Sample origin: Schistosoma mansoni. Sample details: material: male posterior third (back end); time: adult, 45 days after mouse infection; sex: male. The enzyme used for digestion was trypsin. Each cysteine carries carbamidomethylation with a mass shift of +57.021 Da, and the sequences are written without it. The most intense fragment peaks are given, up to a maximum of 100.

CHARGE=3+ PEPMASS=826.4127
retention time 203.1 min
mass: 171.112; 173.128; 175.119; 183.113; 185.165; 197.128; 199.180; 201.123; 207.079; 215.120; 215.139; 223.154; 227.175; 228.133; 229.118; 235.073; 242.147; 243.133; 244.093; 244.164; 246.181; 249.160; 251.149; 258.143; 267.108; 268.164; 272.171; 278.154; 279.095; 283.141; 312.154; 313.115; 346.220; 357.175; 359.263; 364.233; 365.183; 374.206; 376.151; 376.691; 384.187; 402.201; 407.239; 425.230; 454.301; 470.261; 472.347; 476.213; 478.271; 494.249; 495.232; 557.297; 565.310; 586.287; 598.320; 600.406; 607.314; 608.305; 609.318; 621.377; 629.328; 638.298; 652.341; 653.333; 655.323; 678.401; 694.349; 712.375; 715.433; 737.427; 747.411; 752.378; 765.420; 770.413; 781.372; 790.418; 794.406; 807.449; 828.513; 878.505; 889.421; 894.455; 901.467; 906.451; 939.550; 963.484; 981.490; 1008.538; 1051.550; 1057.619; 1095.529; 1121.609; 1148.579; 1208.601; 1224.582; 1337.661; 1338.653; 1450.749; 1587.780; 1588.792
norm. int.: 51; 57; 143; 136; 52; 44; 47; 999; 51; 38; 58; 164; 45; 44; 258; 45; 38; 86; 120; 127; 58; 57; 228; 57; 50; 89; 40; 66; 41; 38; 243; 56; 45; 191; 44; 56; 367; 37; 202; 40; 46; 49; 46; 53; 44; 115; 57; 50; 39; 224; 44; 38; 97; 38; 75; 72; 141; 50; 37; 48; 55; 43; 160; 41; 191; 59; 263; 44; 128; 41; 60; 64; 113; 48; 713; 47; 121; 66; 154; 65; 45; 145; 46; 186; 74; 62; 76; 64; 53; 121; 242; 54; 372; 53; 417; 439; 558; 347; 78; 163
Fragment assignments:
ion	m/z
int II-CO	199.180
a2	201.123
int M(+15.99)S-CO	207.079
int IE-CO	215.139
int IH-CO	223.154
int II	227.175
b2	229.118
int M(+15.99)S	235.073
int IE	243.133
int EN	244.093
int IH	251.149
int TGV	258.143
y2	278.154
b3-CH4SO	312.154
int IEN	357.175
int IHI	364.233
y3	365.183
b3	376.151
int NSIS	402.201
int GVIH	407.239
int IIEN	470.261
y4-H2O	476.213
y5	607.314
y6	694.349
y7	781.372
y14^2	794.406
y8	894.455
y9-H2O	963.484
y9	981.490
y20^2	1051.550
y10	1095.529
y11	1224.582
y12	1337.661
y12+i	1338.653
y13	1450.749
y14	1587.780
Rank 1: DLM(+15.99)SGTGVIHIIENSISSLESMK (99%)
Modified residues: oxidation on M3; Molecular formula: C104H177N27O38S2; Theoretical neutral mass: 2476.2189 Da; Precursor mass error: -1.1 ppm; Explained intensity: 60%; Backbone bonds with an ion: 14 of 22; Source protein: Transforming growth factor-beta-induced protein ig-h3 (A0A3Q0KT37); Position in protein: 341-363; Measured neutral mass: 2476.216 Da; Residues whose order the peaks leave open: D1-L2, S4-I9, L19-E20, M22-K23